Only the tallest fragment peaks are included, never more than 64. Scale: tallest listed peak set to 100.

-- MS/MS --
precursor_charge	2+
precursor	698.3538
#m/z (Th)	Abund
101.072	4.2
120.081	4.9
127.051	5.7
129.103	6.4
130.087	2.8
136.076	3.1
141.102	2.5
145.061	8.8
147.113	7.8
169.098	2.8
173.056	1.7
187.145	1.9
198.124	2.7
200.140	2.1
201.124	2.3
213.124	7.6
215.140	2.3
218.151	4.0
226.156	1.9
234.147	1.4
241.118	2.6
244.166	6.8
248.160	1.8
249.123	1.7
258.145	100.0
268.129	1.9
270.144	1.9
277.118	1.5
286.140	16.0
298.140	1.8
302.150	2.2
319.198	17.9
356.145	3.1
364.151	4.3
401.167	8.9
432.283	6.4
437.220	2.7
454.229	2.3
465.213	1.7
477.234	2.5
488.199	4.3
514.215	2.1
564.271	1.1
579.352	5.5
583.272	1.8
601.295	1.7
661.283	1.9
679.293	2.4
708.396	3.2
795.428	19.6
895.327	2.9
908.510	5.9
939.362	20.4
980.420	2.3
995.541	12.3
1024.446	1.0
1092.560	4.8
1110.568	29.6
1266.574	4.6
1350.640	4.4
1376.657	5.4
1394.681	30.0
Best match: (cam)-DLDSLSEFITAK
Confidence: 80%
Alternative assignments: D(cam)LDSLSEFITAK 10%
Neutral mass: 1394.693 Da
Peak identities (first sequence): 258.145 a2; 1110.568 y10; 795.428 y7; 319.198 y3; 286.140 b2; 995.541 y9; 401.167 b3; 145.061 a1; 147.113 y1; 129.103 y1-H2O; 432.283 y4; 908.510 y8; 579.352 y5; 120.081 Imm-F; 1092.560 y10-H2O; 364.151 internal-SEF; 488.199 b4; 218.151 y2; 708.396 y6; 130.087 y1-NH3; 477.234 internal-LSEF; 201.124 y2-NH3; 215.140 internal-IT; 200.140 y2-H2O; 187.145 internal-IT-CO; 268.129 b2-H2O; 583.272 b5-H2O; 173.056 b1; 249.123 internal-EF-CO; 277.118 internal-EF

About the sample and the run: The sample was sourced from Verticillium dahliae JR2. Conditions of this sample: strain: JR2; material: mycelium; medium: simulated xylem medium; time: 2 days; extract: GFP pull-down eluate. Enzyme used for proteolysis: trypsin. The mass spectrometer used for acquisition was Q Exactive HF. Multiply charged fragments may be listed at their singly charged m/z, since the data were charge-deconvoluted.